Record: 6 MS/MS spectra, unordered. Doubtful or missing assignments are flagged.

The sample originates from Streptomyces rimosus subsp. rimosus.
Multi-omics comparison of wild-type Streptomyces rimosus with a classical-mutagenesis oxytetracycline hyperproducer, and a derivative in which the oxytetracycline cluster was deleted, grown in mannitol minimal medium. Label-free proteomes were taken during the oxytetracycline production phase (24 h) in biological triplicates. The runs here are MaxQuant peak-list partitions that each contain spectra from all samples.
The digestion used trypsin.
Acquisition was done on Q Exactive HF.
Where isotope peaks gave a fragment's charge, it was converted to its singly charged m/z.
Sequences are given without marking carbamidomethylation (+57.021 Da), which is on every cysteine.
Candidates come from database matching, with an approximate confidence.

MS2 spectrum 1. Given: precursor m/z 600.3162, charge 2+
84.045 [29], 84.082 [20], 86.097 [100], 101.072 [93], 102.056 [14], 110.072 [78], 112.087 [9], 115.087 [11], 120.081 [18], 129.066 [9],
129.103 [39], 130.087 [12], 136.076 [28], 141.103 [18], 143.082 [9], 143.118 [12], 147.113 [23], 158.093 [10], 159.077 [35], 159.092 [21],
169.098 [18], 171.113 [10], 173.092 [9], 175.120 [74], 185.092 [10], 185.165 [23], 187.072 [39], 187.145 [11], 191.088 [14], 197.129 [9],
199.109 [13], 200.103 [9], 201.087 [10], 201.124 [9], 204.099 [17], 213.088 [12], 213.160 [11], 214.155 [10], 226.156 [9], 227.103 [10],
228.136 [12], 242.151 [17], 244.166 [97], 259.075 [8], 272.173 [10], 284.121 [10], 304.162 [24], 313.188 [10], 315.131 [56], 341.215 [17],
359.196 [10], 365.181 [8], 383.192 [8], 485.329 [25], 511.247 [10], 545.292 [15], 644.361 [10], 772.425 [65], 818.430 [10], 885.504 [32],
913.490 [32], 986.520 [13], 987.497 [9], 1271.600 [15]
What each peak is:
147.113: y1
244.166: y2
359.196: y3
545.292: y5
644.361: y6
772.425: y8
885.504: y9
187.072: b2
315.131: b3
129.103: y1-H2O
130.087: y1-NH3
226.156: y2-H2O
159.077: a2
228.136: internal GAV
242.151: internal LGA
313.188: internal AQL
84.045: Imm-Q-NH3
84.082: Imm-K-NH3
86.097: Imm-L/I
101.072: Imm-Q
Peptide call: DAQLGAVSVDPK (very strong)
Monoisotopic mass: 1198.6194 Da | Mass error: -1.3 ppm | Order not fixed by the main ion series: D1-A2, G5-A6, S8-V9

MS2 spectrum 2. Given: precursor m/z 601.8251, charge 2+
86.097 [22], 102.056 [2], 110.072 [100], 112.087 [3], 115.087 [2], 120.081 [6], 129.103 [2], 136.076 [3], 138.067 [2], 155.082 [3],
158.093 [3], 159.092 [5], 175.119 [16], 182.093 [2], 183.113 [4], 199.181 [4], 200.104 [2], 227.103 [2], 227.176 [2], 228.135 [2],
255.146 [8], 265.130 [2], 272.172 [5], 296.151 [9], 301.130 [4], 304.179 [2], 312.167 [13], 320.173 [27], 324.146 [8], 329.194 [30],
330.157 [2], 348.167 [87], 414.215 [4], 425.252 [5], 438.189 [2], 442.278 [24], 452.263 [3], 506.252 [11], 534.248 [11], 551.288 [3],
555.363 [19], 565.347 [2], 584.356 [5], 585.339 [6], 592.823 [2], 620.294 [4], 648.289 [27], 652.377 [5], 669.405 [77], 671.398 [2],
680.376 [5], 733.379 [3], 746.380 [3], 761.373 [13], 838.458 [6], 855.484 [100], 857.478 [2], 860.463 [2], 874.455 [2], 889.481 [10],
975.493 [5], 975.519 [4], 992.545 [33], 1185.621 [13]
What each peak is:
175.119: y1
272.172: y2
329.194: y3
442.278: y4
555.363: y5
669.405: y6
855.484: y7
992.545: y8
348.167: b3
534.248: b4
648.289: b5
761.373: b6
874.455: b7
158.093: y1-NH3
255.146: y2-NH3
312.167: y3-NH3
425.252: y4-NH3
652.377: y6-NH3
838.458: y7-NH3
975.519: y8-NH3
330.157: b3-H2O
506.252: b9-NH3^2
183.113: a2
320.173: a3
620.294: a5
733.379: a6
592.823: precursor-H2O^2
155.082: internal GP
199.181: internal II-CO
227.176: internal II
228.135: internal NI
296.151: internal HW-CO
301.130: internal WN
324.146: internal HW
414.215: internal WNI
438.189: internal HWN
86.097: Imm-L/I
110.072: Imm-H
112.087: Imm-R-NH3
159.092: Imm-W
Peptide call: (-17.03)-QVHWNIIGPR (very strong)
Monoisotopic mass: 1201.6356 Da | Mass error: +0.0 ppm | Order not fixed by the main ion series: Q1-V2

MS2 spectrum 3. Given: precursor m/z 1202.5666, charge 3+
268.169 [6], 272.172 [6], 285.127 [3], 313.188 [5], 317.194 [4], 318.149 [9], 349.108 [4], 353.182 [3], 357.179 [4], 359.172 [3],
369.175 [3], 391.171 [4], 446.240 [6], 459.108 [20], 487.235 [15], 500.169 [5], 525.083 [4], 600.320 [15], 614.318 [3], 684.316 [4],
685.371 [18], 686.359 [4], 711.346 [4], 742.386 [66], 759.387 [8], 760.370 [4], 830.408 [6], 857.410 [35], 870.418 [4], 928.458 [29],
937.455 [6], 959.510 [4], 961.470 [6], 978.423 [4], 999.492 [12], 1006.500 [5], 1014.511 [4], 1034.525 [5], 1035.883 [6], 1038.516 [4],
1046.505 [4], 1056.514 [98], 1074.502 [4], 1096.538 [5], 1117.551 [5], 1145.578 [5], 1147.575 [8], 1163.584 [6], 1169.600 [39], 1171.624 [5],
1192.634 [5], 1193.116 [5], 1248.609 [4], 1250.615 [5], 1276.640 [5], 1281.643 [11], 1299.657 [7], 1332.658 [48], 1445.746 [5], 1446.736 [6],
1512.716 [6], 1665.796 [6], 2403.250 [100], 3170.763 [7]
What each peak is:
317.194: y3
446.240: y4
685.371: y7
742.386: y8
928.458: y10
999.492: y11
1056.514: y12
1169.600: y13
1332.658: y14
1445.746: y15
1038.516: y21^2
1145.578: y23^2
359.172: b3
487.235: b4
600.320: b5
857.410: b7
711.346: b6-NH3
1512.716: b14-H2O
313.188: internal IGAA
357.179: internal GADI
Peptide call: MINQIQEDTGADITIEDDGTIYIGAADGPAAEAAR (strong)
Monoisotopic mass: 3604.6839 Da | Mass error: -1.6 ppm | Order not fixed by the main ion series: M1-N3, Q6-E7, D8-D12, I13-T14, I15-T20, A26-D27, P29-A31, A33-R35

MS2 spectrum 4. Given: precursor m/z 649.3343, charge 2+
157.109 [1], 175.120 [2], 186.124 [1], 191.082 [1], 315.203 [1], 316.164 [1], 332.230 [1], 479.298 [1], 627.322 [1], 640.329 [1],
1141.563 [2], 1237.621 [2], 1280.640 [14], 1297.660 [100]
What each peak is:
175.120: y1
1141.563: y11
157.109: y1-H2O
316.164: y3-NH3
640.329: precursor-H2O^2
1297.660: precursor
Peptide call: RIEEATHAGSAR (weak)

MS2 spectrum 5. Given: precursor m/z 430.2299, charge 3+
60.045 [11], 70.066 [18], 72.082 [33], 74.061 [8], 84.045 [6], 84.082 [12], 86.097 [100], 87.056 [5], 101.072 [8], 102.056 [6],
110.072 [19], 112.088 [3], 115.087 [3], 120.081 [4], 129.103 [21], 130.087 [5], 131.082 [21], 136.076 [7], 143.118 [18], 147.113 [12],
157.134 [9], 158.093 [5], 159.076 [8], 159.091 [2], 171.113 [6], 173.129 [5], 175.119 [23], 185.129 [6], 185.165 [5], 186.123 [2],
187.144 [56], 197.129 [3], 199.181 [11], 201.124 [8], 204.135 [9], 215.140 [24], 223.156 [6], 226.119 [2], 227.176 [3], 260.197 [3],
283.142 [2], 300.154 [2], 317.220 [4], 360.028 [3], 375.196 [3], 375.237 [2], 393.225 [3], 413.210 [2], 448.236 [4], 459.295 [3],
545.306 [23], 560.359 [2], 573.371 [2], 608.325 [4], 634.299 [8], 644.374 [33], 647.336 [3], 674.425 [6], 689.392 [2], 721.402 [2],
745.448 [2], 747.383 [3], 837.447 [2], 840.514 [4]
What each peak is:
147.113: y1
74.061: y1^2
204.135: y2
317.220: y3
459.295: y5
159.076: b2
129.103: y1-H2O
130.087: y1-NH3
186.123: y2-H2O
60.045: a1
131.082: a2
84.045: Imm-E-H2O
84.082: Imm-K-NH3
86.097: Imm-L/I
102.056: Imm-E
Peptide call: SAGDKEIEAALGK (strong)
Monoisotopic mass: 1287.6670 Da | Mass error: +0.6 ppm | Order not fixed by the main ion series: S1-A2, G3-E8

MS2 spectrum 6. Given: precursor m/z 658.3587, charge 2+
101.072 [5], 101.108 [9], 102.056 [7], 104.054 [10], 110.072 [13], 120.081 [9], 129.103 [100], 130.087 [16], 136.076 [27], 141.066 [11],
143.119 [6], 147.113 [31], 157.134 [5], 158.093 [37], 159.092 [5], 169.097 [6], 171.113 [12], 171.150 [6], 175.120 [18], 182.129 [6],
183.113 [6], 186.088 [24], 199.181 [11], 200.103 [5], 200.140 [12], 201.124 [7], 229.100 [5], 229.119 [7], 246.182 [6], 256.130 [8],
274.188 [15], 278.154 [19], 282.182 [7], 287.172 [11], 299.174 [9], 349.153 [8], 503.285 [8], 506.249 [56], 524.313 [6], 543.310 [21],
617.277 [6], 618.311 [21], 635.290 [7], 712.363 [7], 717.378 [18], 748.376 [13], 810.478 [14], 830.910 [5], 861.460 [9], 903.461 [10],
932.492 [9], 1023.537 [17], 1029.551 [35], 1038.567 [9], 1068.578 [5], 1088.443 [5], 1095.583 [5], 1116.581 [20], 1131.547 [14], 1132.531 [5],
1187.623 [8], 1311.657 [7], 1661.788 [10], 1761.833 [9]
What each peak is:
147.113: y1
278.154: y2
506.249: y4
635.290: y5
748.376: y6
861.460: y7
932.492: y8
1029.551: y9
1116.581: y10
1187.623: y11
200.140: b2
287.172: b3
810.478: b8
1038.567: b10
129.103: y1-H2O
130.087: y1-NH3
617.277: y5-H2O
182.129: b2-H2O
183.113: b2-NH3
101.108: a1
256.130: internal ASP
282.182: internal PAL
524.313: internal PALLE
102.056: Imm-E
104.054: Imm-M
Peptide call: KASPALLEPMMK (very strong)
Monoisotopic mass: 1314.7040 Da | Mass error: -0.8 ppm | Order not fixed by the main ion series: P9-M10